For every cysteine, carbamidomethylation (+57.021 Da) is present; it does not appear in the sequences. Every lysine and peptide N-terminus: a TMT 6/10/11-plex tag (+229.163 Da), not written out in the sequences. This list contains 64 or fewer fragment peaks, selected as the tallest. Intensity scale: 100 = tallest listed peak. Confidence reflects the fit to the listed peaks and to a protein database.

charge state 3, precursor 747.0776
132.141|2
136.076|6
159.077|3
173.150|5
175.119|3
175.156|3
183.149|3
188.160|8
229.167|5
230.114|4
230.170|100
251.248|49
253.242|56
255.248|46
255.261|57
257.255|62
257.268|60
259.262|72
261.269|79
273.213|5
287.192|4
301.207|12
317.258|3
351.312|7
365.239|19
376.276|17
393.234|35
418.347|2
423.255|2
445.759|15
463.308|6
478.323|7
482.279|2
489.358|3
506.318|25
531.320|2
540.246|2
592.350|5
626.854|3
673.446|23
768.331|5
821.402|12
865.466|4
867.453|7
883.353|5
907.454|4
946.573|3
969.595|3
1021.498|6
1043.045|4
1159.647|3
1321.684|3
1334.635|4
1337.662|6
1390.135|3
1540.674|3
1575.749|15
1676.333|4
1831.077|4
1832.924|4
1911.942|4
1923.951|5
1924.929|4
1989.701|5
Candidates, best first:
  YLPGNSKNEGEESK (fairly confident, 90%)
Mods: only the fixed ones | Chemical formula: C89[13C]12H162N21[15N]3O32 | Cleavages seen: 7 of 13 | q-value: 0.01 | Protein's organism: Mytilus galloprovincialis | Stretches of unproven order: P3-K7, E9-E11
Annotated peaks:
| m/z | ion |
|---|---|
| 376.276 | y1 |
| 463.308 | y2 |
| 592.350 | y3 |
| 907.454 | y6 |
| 1021.498 | y7 |
| 867.453 | y12^2+ |
| 393.234 | b1 |
| 506.318 | b2 |
| 365.239 | a1 |
| 478.323 | a2 |
| 136.076 | imm. Y |
| 230.170 | whole tag |

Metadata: Sample: Mytilus galloprovincialis. Recorded for this sample: material: oocytes; multiplexed conditions: seawater control, DMSO 1.5 M, ethylene glycol 1.5 M, each cryoprotectant with flash freezing or monitored slow freezing; fraction: 4. Peptides were generated by digestion with trypsin. The experiment used LTQ Orbitrap Elite as its mass spectrometer.